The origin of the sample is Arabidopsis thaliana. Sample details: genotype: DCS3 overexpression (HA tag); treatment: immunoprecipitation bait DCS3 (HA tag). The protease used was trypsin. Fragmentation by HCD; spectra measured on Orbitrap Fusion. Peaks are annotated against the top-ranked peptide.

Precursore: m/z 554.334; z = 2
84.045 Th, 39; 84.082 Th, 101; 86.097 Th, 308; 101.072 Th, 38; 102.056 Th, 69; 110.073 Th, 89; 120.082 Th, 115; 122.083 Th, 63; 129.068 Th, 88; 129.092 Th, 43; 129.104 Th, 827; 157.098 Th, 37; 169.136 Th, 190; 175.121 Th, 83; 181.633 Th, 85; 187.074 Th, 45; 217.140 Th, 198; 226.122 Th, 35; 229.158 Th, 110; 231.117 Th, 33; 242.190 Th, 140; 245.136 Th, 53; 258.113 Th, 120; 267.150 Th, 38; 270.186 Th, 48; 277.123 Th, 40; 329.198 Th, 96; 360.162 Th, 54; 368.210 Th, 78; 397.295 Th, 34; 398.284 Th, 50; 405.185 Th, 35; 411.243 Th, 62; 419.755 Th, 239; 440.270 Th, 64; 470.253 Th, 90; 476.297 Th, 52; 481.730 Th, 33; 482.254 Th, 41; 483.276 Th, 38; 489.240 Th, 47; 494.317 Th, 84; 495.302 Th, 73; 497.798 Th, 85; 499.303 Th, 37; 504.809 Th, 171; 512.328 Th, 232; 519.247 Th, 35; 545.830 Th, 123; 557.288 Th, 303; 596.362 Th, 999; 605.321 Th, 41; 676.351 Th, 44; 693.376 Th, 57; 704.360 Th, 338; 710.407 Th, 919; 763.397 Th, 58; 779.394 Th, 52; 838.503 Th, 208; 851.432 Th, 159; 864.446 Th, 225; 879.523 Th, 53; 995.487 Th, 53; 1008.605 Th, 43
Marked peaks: y2 at 229.158; y4 at 499.303; y5 at 596.362; y6 at 710.407; y7 at 838.503; y7++ at 419.755; y8++ at 476.297; y9 at 1008.605; y9++ at 504.809; b2 at 157.098; b3 at 270.186; b4 at 398.284; b5 at 512.328; b8 at 879.523; b8++ at 440.270; y6-NH3 at 693.376; y7-NH3++ at 411.243; b5-H2O at 494.317; b5-NH3 at 495.302; a2 at 129.104; a3 at 242.190; precursor-NH3++ at 545.830; int PNR at 368.210; int NPNR at 482.254; immonium K-NH3 at 84.082; immonium L/I at 86.097
Peptide candidates:
1. VGLKNPNRPI (confident)
Modifications: none; Calculated monoisotopic mass: 1106.6560 Da; Share of listed intensity explained: 61%; Bonds covered: 7 of 9; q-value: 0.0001; Neutral mass: 1106.653 Da; Termini: one end was not made by the enzyme; Order not shown by the fragments: N7-R8, P9-I10